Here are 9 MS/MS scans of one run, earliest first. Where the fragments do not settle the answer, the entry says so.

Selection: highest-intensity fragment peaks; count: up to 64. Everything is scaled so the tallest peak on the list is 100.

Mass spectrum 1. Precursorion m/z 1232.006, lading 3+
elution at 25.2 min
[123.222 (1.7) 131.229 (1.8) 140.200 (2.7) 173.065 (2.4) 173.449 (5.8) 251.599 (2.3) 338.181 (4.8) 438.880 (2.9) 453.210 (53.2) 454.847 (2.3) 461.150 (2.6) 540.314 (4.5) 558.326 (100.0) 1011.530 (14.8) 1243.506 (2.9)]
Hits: unassigned

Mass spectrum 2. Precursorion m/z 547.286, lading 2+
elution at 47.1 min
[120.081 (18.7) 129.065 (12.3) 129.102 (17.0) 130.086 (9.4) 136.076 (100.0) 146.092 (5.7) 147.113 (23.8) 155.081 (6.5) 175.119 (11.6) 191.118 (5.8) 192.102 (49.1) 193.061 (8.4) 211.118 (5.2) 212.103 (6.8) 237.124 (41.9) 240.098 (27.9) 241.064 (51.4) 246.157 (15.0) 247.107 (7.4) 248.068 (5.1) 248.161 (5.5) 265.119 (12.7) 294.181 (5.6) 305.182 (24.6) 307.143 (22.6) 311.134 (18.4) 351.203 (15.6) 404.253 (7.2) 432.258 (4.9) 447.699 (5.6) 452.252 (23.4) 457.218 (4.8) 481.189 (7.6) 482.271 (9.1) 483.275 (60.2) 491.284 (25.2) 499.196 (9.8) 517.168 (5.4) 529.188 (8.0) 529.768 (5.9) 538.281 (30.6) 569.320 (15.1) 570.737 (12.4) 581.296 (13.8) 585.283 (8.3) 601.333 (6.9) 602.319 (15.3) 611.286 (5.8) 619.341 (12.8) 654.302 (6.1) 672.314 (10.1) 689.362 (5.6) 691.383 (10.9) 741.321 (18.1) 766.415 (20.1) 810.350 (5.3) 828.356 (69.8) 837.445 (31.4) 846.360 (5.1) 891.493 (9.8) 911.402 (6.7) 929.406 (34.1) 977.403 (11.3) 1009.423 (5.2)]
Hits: no peptide assigned
Seems to contain ions of: YTSC[Carbamidomethyl]ETGFK (2+), giving y1 147.113, b2 265.119, y2 294.181, y3 351.203, y4 452.252, y5 581.296, y6 741.321, y7 828.356, y8 929.406

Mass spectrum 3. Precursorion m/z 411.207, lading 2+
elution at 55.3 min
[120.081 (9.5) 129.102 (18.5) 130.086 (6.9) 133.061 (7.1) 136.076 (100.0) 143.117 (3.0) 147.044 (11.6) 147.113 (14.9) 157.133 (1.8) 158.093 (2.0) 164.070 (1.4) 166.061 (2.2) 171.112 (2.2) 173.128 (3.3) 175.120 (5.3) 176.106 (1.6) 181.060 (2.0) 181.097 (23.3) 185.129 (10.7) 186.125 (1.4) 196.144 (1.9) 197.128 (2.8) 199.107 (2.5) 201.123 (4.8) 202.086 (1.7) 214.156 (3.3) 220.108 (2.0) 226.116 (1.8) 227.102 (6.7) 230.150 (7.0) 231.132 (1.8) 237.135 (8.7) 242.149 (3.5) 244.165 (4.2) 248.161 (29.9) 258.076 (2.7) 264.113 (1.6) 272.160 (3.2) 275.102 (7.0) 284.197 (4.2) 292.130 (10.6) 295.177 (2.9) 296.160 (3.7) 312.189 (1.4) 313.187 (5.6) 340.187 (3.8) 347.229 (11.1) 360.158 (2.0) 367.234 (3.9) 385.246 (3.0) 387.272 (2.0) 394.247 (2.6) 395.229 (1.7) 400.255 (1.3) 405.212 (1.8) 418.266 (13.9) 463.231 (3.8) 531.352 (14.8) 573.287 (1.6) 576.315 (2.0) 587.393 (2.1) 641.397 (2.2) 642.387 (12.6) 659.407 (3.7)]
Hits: not identified
Seems to contain ions of: YQIAVTK (2+), giving y1 147.113, y2 248.161, b2 292.130, y3 347.229, b3 405.212, y4 418.266, y5 531.352, y6 659.407

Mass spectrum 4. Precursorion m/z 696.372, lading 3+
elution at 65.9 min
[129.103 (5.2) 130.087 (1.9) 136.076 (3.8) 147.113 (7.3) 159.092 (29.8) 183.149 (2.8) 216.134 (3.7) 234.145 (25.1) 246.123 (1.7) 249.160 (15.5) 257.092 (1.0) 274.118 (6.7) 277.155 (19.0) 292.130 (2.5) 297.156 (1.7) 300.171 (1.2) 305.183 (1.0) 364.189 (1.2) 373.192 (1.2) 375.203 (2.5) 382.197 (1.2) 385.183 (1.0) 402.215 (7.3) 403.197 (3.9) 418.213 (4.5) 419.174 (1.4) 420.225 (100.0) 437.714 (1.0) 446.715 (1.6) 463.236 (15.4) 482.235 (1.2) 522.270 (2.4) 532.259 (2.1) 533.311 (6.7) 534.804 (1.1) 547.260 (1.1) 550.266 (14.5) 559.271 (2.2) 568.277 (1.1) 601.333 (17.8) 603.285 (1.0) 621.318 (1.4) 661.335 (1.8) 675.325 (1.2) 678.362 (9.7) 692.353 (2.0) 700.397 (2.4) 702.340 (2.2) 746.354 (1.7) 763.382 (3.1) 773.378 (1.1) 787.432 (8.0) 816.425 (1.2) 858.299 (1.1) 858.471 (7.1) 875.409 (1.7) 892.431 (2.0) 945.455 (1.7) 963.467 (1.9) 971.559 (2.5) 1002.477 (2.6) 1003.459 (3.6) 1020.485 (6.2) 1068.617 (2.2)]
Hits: no peptide assigned

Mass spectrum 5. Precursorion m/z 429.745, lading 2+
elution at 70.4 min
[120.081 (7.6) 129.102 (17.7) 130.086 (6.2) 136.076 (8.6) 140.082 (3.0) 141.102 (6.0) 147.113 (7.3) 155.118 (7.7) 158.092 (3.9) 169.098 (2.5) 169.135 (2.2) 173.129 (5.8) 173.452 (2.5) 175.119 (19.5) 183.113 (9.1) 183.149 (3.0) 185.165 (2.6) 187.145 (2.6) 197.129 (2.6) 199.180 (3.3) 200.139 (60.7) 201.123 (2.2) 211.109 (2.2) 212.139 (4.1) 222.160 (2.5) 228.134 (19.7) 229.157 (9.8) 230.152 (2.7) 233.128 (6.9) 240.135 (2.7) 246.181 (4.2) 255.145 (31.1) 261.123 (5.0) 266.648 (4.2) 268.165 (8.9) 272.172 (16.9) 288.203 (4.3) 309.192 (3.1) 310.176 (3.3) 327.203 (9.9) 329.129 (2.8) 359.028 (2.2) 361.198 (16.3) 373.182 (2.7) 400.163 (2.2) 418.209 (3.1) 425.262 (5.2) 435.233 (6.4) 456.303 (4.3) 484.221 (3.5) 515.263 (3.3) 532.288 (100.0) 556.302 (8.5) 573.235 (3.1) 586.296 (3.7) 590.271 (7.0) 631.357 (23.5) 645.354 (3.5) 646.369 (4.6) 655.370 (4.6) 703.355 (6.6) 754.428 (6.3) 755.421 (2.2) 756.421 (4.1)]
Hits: unknown

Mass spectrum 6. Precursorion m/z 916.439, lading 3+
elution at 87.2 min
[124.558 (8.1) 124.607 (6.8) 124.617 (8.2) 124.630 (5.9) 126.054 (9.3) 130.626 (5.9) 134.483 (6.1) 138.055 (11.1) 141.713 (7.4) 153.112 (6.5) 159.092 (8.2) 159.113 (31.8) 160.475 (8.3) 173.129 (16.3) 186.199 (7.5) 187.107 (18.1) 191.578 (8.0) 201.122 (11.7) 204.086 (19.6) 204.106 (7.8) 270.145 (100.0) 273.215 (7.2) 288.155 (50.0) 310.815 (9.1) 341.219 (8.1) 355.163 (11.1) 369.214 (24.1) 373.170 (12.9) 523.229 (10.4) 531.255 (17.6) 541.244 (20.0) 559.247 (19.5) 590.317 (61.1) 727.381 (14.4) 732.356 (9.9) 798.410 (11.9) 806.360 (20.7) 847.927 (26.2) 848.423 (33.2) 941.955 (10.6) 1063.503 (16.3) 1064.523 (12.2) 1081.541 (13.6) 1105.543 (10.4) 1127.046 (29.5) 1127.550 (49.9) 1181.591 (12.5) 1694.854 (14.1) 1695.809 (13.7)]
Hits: none found

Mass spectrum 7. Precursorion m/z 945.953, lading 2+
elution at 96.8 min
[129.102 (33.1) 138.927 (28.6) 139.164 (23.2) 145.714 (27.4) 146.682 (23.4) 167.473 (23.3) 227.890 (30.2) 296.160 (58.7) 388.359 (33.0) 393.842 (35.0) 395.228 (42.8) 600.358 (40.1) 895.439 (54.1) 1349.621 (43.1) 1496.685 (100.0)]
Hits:
- TPPVPDSGSANGSFFAPSR | 60%
Assigned peaks:
296.160	b3
395.228	b4
895.439	y18^2
1496.685	y15

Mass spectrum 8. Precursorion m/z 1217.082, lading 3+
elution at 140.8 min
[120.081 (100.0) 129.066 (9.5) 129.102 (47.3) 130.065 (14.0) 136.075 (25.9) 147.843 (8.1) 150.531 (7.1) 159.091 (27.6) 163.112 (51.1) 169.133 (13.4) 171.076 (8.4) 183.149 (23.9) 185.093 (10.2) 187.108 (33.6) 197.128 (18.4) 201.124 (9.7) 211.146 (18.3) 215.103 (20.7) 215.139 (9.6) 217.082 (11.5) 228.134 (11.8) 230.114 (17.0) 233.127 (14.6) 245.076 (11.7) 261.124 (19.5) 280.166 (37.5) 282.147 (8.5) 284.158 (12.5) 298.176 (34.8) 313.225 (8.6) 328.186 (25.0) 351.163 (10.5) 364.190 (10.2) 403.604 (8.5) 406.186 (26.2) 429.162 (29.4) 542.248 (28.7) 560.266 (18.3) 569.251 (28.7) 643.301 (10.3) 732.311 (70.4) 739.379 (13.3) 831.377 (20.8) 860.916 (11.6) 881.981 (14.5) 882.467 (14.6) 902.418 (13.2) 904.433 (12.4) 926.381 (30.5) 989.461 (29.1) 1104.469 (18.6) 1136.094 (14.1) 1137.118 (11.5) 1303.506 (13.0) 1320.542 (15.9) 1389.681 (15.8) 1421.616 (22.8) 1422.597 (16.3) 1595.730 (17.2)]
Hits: no confident match

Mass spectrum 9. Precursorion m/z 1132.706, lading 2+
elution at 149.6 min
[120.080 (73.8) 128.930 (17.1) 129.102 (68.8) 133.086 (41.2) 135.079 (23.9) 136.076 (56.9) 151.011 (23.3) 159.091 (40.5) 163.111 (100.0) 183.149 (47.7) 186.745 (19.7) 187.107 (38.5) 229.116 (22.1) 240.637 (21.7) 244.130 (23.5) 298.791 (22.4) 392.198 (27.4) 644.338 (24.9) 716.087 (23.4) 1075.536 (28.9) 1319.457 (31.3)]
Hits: not identified

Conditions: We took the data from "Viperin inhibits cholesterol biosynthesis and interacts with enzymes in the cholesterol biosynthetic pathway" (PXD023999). The biological material was derived from Homo sapiens. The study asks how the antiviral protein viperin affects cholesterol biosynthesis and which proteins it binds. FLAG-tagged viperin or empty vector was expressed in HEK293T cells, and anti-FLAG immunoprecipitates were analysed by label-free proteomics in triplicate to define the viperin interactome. Recorded for this sample: strain: HEK293T; material: cells; genotype: 3x-FLAG-viperin overexpression; treatment: anti-FLAG pull-down; extract: anti-FLAG immunoprecipitation. The protein sample was treated with trypsin for digestion. Instrument and fragmentation method: Orbitrap Fusion, HCD.